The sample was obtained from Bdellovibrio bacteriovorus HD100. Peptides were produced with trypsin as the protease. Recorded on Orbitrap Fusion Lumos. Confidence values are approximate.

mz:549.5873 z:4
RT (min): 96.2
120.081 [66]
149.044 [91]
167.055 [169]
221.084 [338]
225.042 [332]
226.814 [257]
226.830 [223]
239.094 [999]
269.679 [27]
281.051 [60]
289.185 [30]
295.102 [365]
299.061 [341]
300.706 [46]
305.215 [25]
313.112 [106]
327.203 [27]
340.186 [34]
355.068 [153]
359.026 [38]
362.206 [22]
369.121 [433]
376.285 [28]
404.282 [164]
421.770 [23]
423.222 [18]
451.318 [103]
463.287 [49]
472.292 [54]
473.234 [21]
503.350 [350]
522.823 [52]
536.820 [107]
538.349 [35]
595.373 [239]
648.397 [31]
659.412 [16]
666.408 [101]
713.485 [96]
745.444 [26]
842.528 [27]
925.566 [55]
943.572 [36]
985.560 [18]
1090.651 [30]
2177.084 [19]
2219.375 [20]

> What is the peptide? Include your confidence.
1. [TMTpro]-VVPLETFIVNLAGSK[TMTpro] (high, 99%)

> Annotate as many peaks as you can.
451.318 y1 +K[TMTpro]; 538.349 y2 +S; 269.679 y2²⁺; 595.373 y3 +G; 666.408 y4 +A; 404.282 b1 +[TMTpro]-V; 503.350 b2 +V; 713.485 b4 +PL; 842.528 b5 +E; 943.572 b6 +T; 1090.651 b7 +F; 289.185 y3-H2O²⁺; 648.397 y4-H2O; 925.566 b6-H2O; 376.285 a1; 327.203 internal-IVN; 340.186 internal-PLE; 362.206 internal-TFI; 120.081 Imm-F; 305.215 whole tag